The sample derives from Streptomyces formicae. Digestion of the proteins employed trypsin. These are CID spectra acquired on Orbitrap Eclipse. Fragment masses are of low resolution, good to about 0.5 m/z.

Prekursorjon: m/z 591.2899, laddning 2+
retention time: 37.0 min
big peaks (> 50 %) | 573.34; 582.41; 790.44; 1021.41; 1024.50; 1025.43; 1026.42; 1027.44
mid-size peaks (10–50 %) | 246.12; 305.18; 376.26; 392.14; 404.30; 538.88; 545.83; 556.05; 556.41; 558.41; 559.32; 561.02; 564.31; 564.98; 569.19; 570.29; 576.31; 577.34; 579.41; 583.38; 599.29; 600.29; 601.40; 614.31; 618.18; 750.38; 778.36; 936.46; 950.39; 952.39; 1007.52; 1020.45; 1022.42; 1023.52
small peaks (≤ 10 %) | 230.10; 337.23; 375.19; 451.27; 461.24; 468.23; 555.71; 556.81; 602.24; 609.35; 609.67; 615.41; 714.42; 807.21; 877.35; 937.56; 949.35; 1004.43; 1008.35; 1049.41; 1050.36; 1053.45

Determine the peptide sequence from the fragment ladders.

The precursor at m/z 591.2899 with charge 2+ has a neutral mass of 1180.565 Da.

The y series goes from the C-terminus, and its starting value is water plus a proton (19.018):
y? 392.14: +373.12 = an unresolved gap
y? 618.18: +226.04 = a gap consistent with E + P, or L/I + L/I
y? 778.36: +160.18 = C(+57.02)
Step from the final y ion to the whole peptide (MH+): 403.21 = V with the terminal +304.21

The b series is read from the N-terminus and starts from a proton (1.007):
b1 404.30: +403.29 = V with the terminal +304.21
b2 564.31: +160.01 = C(+57.02)
b4 790.44: +226.13 = a gap consistent with E + P, or L/I + L/I
b5 950.39: +159.95 = C(+57.02)
b6 1007.52: +57.13 = G
The gap from the last b ion to the whole peptide (MH+, less water) is 156.04, which corresponds to R

The steps fix (+304.21)-VC(+57.02)<gap 226.13>C(+57.02)GR, where a mass stands for residues that they leave open.

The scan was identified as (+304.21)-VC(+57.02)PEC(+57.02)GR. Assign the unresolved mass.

226.13 Da is PE, whose residues add up to 226.095.
Calculated mass 1180.565 Da; observed 1180.565 Da.

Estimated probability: 99%
Marked peaks: parent-H2O 2+ = 582.41 | b4 = 790.44 | b2 = 564.31 | b1 = 404.30 | y6 = 778.36 | y3 = 392.14 | y5-H2O = 600.29 | y5 = 618.18 | b6 = 1007.52 | b5 = 950.39 | a1 = 376.26 | y3-NH3 = 375.19 | b6 13C = 1008.35